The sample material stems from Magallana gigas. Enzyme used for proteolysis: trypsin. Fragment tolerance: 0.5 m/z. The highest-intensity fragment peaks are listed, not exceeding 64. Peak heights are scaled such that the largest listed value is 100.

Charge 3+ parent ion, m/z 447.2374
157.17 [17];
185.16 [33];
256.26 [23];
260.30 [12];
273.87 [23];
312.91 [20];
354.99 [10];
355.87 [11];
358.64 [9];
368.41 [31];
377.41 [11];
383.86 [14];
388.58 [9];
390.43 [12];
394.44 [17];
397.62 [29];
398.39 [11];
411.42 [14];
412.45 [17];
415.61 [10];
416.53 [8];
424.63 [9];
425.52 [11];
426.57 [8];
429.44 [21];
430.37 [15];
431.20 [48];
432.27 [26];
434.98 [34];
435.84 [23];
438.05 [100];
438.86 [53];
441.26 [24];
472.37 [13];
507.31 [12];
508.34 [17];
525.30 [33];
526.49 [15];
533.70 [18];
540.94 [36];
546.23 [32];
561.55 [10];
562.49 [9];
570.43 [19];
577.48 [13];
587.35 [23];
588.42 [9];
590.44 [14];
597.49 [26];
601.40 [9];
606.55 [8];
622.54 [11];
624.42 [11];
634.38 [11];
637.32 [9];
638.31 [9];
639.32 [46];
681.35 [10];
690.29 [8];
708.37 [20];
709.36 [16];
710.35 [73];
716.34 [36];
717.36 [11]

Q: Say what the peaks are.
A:
260.30 y2
312.91 y5++
358.64 b6++
377.41 y6++
434.98 y7++
472.37 b4 or b8++
525.30 y4
526.49 y4 M+1
540.94 b9++
570.43 y9++
587.35 b5
588.42 b5 M+1
597.49 b10++
624.42 y5
716.34 b6
717.36 b6 M+1

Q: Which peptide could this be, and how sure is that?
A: SLRDDEVQHIK
Estimated confidence: 0.99
Alternative assignments: nothing close